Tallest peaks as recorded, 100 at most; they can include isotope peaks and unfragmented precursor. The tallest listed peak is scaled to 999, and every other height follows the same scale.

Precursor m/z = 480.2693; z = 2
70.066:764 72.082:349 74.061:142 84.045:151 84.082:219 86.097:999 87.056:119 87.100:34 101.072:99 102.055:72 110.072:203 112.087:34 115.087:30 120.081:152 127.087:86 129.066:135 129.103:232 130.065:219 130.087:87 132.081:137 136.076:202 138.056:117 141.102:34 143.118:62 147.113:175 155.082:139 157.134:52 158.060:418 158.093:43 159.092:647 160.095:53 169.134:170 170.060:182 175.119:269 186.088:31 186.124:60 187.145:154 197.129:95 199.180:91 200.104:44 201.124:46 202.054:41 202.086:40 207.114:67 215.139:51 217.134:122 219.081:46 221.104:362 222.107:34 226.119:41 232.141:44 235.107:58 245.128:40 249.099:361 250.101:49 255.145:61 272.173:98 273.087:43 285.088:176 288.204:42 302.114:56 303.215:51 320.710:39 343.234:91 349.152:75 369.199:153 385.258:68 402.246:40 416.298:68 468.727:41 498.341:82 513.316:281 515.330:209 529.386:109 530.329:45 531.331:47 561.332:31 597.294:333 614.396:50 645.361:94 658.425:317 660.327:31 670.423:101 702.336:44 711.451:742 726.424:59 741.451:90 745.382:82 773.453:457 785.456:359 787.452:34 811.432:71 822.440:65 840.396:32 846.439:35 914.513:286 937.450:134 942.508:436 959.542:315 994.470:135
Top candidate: WDELLRK
Confidence: secure, 98%
PTMs: none
Chemical formula: C44H70N12O12
Error: +0.4 ppm
Intensity explained: 25%
Backbone bonds with an ion: 6 of 6
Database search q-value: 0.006
Neutral mass: 958.524 Da
Order not shown by the fragments: none
Peaks accounted for: 147.113 [y1], 303.215 [y2], 416.298 [y3], 529.386 [y4], 658.425 [y5], 773.453 [y6], 302.114 [b2], 129.103 [y1-H2O], 130.087 [y1-NH3], 320.710 [y5-H2O^2+], 84.045 [immonium E-H2O], 84.082 [immonium K-NH3], 86.097 [immonium L/I], 102.055 [immonium E], 112.087 [immonium R-NH3], 159.092 [immonium W], 87.100 [immonium L/I 13C], 160.095 [immonium W 13C]

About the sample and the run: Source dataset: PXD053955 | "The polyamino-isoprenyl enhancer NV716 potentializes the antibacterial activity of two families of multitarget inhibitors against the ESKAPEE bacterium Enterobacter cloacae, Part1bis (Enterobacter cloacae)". Taxon: Enterobacter cloacae. Sample conditions: strain: ATCC 23355; material: cell lysate; extract: streptavidin enrichment of click-labelled proteins. The peptides result from digestion with trypsin. Instrument | Q Exactive Plus. Fragment peaks have been charge-reduced to 1+ wherever their charge could be determined.